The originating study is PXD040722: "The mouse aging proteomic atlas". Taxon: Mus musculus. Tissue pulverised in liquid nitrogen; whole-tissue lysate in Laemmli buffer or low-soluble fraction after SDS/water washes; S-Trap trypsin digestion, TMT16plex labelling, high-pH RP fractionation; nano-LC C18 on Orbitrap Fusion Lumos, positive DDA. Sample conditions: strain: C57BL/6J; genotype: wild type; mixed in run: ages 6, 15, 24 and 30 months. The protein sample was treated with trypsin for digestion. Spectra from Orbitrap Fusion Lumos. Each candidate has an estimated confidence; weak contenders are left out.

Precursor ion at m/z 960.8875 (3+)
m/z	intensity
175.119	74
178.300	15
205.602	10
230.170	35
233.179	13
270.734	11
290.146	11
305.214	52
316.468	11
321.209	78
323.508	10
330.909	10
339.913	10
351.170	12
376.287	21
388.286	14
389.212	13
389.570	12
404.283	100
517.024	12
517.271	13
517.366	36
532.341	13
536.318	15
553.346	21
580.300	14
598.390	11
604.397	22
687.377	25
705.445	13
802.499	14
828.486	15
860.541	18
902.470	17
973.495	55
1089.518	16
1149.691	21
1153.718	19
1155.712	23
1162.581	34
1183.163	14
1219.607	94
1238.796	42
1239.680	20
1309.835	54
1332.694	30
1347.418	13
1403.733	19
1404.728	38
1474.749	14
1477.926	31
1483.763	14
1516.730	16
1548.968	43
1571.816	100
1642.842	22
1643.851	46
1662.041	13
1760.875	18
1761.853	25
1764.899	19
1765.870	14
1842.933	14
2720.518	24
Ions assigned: y1 (175.119) | y2 (290.146) | tag ion (305.214) | a1 (376.287) | y3 (389.212) | b1 (404.283) | y4 (517.271) | b2 (517.366) | b3 (604.397) | y6 (687.377) | b4 (705.445) | y8 (902.470) | y10 (1162.581) | y11 (1219.607) | b6 (1238.796) | b7 (1309.835) | y12 (1332.694) | y13 (1403.733) | y14 (1474.749) | b9 (1477.926) | b10 (1548.968) | y15 (1571.816) | y16 (1642.842) | b11 (1662.041)
Putative peptide: (+304.21)-VISTTK(+304.21)APAAIGPYSQAVQVDR
Reliability: 0.99
Elemental formula: C116[13C]14H216N30[15N]4O38 | Bond coverage: 17 of 21 | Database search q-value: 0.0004 | Protein match: 2-iminobutanoate/2-iminopropanoate deaminase (Rida, P52760) | Location: 8-29 | Species: Mus musculus | Measured neutral mass: 2879.641 Da | Residues the ladder does not order: T5-K6, P13-Y14, S15-Q16, A17-V18